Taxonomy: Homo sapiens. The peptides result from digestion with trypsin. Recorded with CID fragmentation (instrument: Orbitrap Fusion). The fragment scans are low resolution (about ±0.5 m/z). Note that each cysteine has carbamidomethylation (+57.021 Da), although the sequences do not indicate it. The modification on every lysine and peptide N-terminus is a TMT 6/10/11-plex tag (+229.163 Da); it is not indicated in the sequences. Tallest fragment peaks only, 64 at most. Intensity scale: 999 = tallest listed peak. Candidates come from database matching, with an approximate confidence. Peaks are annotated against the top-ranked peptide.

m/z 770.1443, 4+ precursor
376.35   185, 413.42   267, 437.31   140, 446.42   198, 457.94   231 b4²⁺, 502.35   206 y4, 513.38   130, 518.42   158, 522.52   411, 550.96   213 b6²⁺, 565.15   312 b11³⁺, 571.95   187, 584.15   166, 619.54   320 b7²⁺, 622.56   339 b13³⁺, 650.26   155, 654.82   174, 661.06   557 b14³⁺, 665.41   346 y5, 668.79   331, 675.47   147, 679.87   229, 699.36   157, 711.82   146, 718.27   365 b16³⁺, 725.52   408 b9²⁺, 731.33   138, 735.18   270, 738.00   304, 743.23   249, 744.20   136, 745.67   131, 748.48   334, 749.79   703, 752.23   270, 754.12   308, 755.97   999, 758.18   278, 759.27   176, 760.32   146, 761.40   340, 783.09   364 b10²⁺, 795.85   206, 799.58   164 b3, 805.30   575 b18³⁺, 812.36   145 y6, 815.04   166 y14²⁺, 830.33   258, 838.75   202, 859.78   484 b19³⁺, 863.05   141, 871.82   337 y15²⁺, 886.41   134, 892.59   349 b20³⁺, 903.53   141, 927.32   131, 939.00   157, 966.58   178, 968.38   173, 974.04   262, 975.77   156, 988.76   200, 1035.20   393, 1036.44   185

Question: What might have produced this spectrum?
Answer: LVKDGEHVIDQGDDGDNFYVIDR, 0.99

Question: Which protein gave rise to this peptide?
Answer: cAMP-dependent protein kinase type II-beta regulatory subunit (PRKAR2B, P31323), residues 174 to 196.